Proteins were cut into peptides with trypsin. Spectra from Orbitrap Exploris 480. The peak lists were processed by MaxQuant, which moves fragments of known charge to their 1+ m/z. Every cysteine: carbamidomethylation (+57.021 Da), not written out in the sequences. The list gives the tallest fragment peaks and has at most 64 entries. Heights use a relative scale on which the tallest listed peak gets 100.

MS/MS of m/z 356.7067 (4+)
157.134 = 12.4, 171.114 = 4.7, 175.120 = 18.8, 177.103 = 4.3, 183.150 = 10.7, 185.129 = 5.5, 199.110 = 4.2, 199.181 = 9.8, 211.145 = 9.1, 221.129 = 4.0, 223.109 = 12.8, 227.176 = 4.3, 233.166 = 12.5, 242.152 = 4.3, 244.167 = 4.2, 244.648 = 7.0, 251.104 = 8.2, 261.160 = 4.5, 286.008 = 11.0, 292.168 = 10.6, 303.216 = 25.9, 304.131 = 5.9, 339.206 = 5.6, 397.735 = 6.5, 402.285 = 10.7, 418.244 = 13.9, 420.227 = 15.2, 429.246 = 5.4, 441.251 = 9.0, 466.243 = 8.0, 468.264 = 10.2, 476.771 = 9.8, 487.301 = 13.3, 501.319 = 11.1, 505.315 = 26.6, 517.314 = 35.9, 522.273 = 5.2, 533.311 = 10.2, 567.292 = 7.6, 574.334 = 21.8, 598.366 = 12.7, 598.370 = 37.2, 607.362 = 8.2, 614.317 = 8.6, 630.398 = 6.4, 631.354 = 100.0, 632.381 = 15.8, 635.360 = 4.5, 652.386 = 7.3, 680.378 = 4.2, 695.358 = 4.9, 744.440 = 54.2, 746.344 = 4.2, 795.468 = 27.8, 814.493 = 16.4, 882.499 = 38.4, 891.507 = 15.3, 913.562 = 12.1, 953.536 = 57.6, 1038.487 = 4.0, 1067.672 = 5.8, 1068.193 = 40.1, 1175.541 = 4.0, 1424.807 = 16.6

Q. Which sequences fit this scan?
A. YKQIFLGGVDKR (confidence 0.99)

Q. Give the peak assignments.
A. 175.120 (y1), 303.216 (y2), 418.244 (y3), 517.314 (y4), 574.334 (y5), 631.354 (y6), 744.440 (y7), 891.507 (y8), 292.168 (b2), 420.227 (b3), 533.311 (b4), 680.378 (b5), 505.315 (a4), 652.386 (a5)

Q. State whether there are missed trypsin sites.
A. 2 missed: after K2 and K11.